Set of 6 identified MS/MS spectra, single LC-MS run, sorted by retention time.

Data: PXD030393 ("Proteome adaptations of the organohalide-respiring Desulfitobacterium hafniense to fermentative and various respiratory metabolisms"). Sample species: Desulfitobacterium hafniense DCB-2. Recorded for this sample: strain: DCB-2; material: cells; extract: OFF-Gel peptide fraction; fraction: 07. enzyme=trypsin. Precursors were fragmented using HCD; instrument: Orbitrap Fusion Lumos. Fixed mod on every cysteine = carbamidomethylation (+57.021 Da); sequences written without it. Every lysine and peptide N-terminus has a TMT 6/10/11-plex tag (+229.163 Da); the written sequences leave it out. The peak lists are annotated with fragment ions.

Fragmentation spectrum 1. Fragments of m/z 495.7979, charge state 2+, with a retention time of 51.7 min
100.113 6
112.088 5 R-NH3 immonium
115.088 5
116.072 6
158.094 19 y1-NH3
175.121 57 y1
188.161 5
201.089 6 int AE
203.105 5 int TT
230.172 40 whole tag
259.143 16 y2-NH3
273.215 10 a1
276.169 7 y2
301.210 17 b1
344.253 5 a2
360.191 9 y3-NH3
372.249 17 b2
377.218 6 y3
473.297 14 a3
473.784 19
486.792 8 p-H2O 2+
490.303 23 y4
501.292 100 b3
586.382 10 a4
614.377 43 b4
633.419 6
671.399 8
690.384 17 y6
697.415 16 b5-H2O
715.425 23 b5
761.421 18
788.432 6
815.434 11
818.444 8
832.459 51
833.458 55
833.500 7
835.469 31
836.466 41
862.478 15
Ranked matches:
1. AAEITTR 99%
Calculated monoisotopic mass: 989.5708 Da
Observed mass: 989.581 Da

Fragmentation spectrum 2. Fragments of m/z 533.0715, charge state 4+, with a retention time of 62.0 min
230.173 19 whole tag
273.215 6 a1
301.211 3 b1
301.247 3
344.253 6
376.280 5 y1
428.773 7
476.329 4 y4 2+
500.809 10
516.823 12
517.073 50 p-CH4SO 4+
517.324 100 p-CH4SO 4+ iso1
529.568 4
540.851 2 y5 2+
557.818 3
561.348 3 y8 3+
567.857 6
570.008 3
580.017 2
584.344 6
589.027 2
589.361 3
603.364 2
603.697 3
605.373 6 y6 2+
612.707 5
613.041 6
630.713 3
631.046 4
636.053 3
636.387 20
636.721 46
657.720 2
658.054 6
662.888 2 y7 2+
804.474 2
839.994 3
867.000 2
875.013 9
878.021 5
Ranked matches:
1. AM[Oxidation]KDEEAFKK 90%
Calculated monoisotopic mass: 2128.2374 Da
Observed mass: 2128.257 Da

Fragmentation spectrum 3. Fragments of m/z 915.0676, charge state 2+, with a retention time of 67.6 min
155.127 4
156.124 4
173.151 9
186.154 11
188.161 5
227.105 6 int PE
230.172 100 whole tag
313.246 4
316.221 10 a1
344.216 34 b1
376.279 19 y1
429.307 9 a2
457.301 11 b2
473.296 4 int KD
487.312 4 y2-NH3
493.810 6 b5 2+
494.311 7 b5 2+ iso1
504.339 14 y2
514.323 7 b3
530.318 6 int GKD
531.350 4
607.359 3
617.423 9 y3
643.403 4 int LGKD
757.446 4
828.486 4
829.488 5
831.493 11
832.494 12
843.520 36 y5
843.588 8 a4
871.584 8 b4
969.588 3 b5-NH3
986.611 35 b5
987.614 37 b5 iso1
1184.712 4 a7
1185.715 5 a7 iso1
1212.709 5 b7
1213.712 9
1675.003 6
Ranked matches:
1. NLGKDPEIQK 99%
Calculated monoisotopic mass: 1828.1027 Da
Observed mass: 1828.121 Da

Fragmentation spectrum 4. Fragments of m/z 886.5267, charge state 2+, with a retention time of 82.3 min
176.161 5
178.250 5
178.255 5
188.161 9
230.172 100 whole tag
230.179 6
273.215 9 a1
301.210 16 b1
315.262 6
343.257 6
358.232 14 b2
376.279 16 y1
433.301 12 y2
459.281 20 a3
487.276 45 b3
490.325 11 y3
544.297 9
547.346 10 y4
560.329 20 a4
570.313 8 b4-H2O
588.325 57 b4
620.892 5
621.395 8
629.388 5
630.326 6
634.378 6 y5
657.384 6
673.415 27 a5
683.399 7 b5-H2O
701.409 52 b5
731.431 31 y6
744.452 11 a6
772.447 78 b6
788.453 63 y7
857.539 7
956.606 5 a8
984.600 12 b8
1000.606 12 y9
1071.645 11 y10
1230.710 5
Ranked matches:
1. AGETIALVGPSGGGK 99%
Calculated monoisotopic mass: 1771.0245 Da
Observed mass: 1771.039 Da

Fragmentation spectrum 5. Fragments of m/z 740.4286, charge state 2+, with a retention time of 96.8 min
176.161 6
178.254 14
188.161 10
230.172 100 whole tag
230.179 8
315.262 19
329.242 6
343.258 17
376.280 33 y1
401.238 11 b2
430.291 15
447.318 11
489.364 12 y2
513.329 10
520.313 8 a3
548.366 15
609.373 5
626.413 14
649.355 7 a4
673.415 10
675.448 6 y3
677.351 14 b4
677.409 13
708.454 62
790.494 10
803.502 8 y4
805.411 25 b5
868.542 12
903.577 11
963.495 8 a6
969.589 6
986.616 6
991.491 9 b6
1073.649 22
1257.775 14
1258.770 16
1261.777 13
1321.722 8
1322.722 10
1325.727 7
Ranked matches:
1. GNFEQWLK 99%
Calculated monoisotopic mass: 1478.8287 Da
Observed mass: 1478.843 Da

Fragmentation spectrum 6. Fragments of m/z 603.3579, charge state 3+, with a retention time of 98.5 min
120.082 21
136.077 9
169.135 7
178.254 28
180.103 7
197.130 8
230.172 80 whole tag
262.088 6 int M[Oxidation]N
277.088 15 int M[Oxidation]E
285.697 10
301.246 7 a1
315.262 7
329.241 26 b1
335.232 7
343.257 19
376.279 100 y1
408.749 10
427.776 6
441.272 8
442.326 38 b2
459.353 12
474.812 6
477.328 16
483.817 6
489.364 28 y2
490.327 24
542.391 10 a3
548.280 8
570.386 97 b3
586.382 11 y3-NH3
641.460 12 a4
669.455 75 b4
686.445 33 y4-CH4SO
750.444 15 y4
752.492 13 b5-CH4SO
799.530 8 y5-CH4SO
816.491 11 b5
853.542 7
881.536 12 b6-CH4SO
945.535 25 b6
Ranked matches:
1. VLQVM[Oxidation]ELM[Oxidation]NLK 99%
Calculated monoisotopic mass: 1807.0353 Da
Observed mass: 1807.052 Da